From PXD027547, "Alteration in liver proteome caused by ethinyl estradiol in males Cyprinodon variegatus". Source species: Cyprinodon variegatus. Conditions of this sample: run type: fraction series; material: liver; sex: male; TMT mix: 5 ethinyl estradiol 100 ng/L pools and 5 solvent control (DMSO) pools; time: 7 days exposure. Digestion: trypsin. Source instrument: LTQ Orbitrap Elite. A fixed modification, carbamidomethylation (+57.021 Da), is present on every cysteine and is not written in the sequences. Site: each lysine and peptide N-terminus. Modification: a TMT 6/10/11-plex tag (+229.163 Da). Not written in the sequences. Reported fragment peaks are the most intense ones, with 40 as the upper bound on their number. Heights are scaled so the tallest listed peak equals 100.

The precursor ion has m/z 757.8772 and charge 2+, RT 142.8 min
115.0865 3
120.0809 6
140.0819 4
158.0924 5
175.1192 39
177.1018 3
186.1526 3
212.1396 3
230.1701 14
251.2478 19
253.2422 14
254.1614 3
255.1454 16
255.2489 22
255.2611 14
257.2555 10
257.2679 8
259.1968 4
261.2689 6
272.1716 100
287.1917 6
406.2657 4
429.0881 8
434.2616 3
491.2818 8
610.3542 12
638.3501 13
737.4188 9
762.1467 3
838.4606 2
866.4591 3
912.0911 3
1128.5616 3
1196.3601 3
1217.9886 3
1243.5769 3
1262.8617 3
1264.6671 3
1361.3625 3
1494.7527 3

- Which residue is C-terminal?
  Arginine, written R.

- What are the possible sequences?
  GFGFVEFDDPR (high)

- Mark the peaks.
  272.1716 y2 | 175.1192 y1 | 255.1454 y2-17 | 230.1701 whole tag | 638.3501 b4 | 610.3542 a4 | 737.4188 b5 | 491.2818 b3 | 120.0809 F immonium | 287.1917 b1 | 158.0924 y1-17 | 406.2657 a2 | 259.1968 a1 | 866.4591 b6 | 1243.5769 b9 | 434.2616 b2 | 254.1614 y2-18 | 1128.5616 b8 | 838.4606 a6

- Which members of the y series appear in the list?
  y1 and y2.

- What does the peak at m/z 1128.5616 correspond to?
  The ion b8 gives the peak at m/z 1128.5616; it corresponds to the first 8 residues (GFGFVEFD), charge 1+.

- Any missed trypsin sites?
  None.

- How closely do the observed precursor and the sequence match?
  The error is -0.4 ppm, given a calculated m/z of 757.8775.